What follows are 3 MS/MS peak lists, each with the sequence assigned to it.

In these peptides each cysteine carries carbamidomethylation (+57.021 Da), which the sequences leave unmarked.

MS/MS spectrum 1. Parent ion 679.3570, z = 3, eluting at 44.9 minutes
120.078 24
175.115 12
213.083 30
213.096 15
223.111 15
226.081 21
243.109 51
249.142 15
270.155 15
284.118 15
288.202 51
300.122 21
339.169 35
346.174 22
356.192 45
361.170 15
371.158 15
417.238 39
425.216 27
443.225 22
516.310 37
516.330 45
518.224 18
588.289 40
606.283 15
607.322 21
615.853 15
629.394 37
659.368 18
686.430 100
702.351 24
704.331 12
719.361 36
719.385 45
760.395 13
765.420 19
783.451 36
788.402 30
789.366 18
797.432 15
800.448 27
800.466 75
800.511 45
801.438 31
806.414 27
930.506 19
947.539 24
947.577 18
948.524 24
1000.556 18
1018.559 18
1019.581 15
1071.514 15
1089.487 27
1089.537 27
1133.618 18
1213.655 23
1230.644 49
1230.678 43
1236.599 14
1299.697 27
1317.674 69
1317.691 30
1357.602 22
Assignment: NQISYISPDAFNGLVELR
Certainty: 99%
Fragment annotation: 175.12 y1; 288.20 y2; 417.24 y3; 516.31 y4; 629.39 y5; 686.43 y6; 800.47 y7; 947.54 y8; 1018.56 y9; 1230.64 y11; 1317.67 y12; 797.43 y14^2; 243.11 b2; 356.19 b3; 443.23 b4; 606.28 b5; 719.36 b6; 806.41 b7; 1089.54 b10; 1236.60 b11; 783.45 y7-17; 930.51 y8-17; 1000.56 y9-18; 607.32 y11-17^2; 226.08 b2-17; 339.17 b3-17; 425.22 b4-18; 588.29 b5-18; 702.35 b6-17; 788.40 b7-18; 789.37 b7-17; 1071.51 b10-18; 371.16 internal SPDA; 120.08 imm F

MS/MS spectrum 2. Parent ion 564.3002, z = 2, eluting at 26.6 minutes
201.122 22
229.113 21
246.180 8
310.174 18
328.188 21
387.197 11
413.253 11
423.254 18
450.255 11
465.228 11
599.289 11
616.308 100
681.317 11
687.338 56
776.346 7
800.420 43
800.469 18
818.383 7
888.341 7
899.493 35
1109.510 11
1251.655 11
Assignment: EVVLAPGASER
Certainty: 90%
Fragment annotation: 616.31 y6; 687.34 y7; 800.42 y8; 899.49 y9; 450.26 y9^2; 328.19 b3; 599.29 y6-17; 310.17 b3-18; 423.25 b4-18; 201.12 a2

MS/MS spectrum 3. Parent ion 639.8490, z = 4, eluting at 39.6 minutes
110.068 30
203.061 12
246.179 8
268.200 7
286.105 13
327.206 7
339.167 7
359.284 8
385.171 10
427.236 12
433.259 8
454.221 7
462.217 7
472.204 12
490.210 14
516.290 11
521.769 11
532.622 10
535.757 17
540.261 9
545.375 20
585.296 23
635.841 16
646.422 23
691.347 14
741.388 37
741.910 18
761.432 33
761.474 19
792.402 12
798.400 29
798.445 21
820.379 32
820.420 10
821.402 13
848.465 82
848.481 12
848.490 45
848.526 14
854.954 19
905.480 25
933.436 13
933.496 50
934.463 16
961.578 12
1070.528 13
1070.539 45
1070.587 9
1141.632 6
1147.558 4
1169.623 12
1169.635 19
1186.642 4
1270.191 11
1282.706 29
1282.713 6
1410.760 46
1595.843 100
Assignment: RLYDEEIQILNAHISDTSVIVK
Certainty: 90%
Fragment annotation: 246.18 y2; 545.38 y5; 646.42 y6; 761.43 y7; 848.47 y8; 1169.64 y11; 433.26 b3; 339.17 b5^2; 1595.84 b13; 798.40 b13^2; 854.95 b14^2

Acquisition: Proteolysis was carried out with trypsin. Data were collected on TripleTOF 5600.